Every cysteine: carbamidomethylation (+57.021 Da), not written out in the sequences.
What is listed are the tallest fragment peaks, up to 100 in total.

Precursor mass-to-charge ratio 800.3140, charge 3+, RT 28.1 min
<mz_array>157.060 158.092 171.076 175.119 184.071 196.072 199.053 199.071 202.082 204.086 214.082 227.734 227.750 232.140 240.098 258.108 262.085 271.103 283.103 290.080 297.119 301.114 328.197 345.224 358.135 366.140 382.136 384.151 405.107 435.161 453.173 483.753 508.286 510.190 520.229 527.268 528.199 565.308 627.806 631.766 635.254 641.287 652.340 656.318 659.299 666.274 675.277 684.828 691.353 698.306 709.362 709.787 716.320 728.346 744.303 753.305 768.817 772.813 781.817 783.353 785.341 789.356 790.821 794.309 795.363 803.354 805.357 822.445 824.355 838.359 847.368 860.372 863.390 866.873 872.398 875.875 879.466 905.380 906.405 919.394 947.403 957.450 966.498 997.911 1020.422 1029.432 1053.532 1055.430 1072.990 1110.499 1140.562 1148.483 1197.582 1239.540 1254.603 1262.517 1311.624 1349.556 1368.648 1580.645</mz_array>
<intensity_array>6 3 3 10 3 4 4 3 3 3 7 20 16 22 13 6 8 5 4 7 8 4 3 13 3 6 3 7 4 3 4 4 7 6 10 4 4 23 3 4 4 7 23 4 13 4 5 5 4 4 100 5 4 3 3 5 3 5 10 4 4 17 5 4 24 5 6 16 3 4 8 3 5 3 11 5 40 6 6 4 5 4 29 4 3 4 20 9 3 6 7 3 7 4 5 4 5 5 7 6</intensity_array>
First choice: CEDGQCICHEGFTGLDCGQR, 0.90
Explained intensity: 12%; Bonds covered: 11 of 19; Neutral mass: 2397.920 Da
Annotation: y1 (175.119), y4 (520.229), y5 (635.254), y7 (805.357), y8 (906.405), y10 (1110.499), y11 (1239.540), y13²⁺ (768.817), y15²⁺ (905.380), y17²⁺ (997.911), y18²⁺ (1055.430), b2 (290.080), b3 (405.107), y1-NH3 (158.092), a2 (262.085), precursor-H2O³⁺ (794.309)

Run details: enzyme=trypsin. Fragmented using HCD.